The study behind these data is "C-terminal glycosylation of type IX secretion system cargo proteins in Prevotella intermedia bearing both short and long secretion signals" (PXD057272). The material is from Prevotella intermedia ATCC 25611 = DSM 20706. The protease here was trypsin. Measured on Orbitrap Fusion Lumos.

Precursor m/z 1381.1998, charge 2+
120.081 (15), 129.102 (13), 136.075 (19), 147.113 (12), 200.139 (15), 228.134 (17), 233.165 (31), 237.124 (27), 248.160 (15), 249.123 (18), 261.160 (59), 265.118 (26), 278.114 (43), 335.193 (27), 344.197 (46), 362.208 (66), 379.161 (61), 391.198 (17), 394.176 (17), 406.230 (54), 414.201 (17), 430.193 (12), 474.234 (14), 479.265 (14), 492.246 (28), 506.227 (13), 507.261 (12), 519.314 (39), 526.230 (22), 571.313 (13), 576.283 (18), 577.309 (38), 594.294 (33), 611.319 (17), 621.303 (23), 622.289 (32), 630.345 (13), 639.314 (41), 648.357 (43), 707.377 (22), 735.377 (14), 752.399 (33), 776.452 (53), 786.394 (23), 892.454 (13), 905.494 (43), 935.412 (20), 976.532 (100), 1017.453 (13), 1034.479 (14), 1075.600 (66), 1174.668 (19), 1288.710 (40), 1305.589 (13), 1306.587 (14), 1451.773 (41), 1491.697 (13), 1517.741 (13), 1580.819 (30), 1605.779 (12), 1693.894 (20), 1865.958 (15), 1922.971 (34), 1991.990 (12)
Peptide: LFTYNISGGDIEYNVVAEKEIASTK
Reliability: 0.99
Not ruled out: n/a
Mods: none; Monoisotopic mass: 2760.3858 Da; Intensity explained: 80%; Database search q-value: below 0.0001; Order taken from the database: L1-F2, Y4-N5, G9-D10
Peak labels:
* 120.08 = immonium F
* 129.10 = y1-H2O
* 136.08 = immonium Y
* 147.11 = y1
* 200.14 = internal NI-CO
* 228.13 = internal NI
* 233.17 = a2
* 237.12 = internal TY-CO
* 248.16 = y2
* 249.12 = internal FT
* 261.16 = b2
* 265.12 = internal TY
* 278.11 = internal YN
* 335.19 = y3
* 344.20 = b3-H2O
* 362.21 = b3
* 379.16 = internal TYN
* 391.20 = internal YNI
* 406.23 = y4
* 492.25 = internal TYNI
* 506.23 = internal EYNV
* 507.26 = b4-H2O
* 519.31 = y5
* 526.23 = internal FTYN
* 611.32 = a5
* 621.30 = b5-H2O
* 622.29 = b5-NH3
* 630.35 = y6-H2O
* 639.31 = b5
* 648.36 = y6
* 735.38 = b6-NH3
* 752.40 = b6
* 776.45 = y7
* 905.49 = y8
* 976.53 = y9
* 1075.60 = y10
* 1174.67 = y11
* 1288.71 = y12
* 1451.77 = y13
* 1580.82 = y14
* 1693.89 = y15
* 1865.96 = y17
* 1922.97 = y18
* 1991.99 = y19-H2O